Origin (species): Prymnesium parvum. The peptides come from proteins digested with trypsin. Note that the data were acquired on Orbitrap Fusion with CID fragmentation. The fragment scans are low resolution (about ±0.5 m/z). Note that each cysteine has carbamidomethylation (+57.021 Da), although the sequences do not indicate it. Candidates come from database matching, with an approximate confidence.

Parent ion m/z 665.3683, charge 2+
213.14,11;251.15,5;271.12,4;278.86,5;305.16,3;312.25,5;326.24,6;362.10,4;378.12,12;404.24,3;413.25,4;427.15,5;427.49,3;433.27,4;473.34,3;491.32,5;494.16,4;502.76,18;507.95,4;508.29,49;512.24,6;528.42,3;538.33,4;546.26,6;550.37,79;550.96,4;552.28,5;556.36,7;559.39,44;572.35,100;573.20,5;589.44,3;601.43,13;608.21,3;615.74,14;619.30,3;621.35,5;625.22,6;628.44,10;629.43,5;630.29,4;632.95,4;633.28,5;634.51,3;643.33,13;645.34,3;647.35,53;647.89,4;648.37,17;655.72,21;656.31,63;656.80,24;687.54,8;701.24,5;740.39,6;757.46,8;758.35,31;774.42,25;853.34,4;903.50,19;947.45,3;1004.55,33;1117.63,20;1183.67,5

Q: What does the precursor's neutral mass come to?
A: With 1.00728 as the proton mass, (m/z − 1.00728) × 2 = 1328.722 Da.

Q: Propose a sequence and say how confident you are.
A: {"VLLTESDPATKR": "high, 99%"}

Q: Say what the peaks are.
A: 213.14 [b2] | 326.24 [b3] | 404.24 [y3] | 502.76 [y9++] | 528.42 [a5] | 538.33 [b5-H2O] | 550.37 [y10-H2O++] | 556.36 [b5] | 559.39 [y10++] | 572.35 [y5] | 573.20 [y5 iso1] | 615.74 [y11++] | 643.33 [b6] | 656.31 [p-H2O++] | 687.54 [y6] | 740.39 [b7-H2O] | 757.46 [y7-NH3] | 758.35 [b7] | 774.42 [y7] | 903.50 [y8] | 1004.55 [y9] | 1117.63 [y10]

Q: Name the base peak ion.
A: m/z 572.35 represents y5, namely the last 5 residues (PATKR), charge 1+.